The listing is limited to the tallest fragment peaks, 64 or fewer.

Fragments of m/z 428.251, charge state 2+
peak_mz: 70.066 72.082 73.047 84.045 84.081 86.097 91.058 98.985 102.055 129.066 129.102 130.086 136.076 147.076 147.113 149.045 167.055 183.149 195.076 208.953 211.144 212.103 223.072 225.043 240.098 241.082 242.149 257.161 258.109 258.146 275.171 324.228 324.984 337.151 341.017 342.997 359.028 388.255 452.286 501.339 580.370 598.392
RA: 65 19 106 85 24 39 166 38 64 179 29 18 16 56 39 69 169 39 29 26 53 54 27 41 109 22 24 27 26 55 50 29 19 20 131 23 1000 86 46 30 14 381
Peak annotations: 598.39 y5 | 240.10 b2-H2O | 388.26 y3 | 84.05 imm(E-H2O) | 70.07 imm(P) | 102.06 a1 | 258.15 y2-NH3 | 275.17 y2 | 452.29 internal QPLL | 147.11 y1 | 86.10 imm(L/I) | 501.34 y4 | 129.10 y1-H2O | 324.23 internal PLL | 257.16 y2-H2O | 258.11 b2 | 84.08 imm(K-NH3) | 241.08 b2-NH3 | 337.15 b3-H2O | 130.09 y1-NH3
Candidate: EQPLLQK
Estimated probability: 0.99
Molecular formula: C38H66N10O12
Calculated monoisotopic mass: 854.4862 Da
Bonds covered: 5 of 6
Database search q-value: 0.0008
Measured neutral mass: 854.487 Da

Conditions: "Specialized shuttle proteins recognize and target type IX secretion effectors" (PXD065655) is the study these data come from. The origin of the sample is Flavobacterium johnsoniae. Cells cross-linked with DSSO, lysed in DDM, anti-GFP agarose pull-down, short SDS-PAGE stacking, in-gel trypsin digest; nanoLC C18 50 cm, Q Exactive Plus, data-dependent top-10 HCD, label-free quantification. The sample: strain: CJ1827 (streptomycin-resistant derivative of ATCC 17061); material: cell lysate; medium: Casitone Yeast Extract (CYE); extract: anti-GFP co-immunoprecipitation after DSSO cross-linking. Cleaved with trypsin. The measurements were made on Q Exactive Plus. Fragment peaks have been charge-reduced to 1+ wherever their charge could be determined.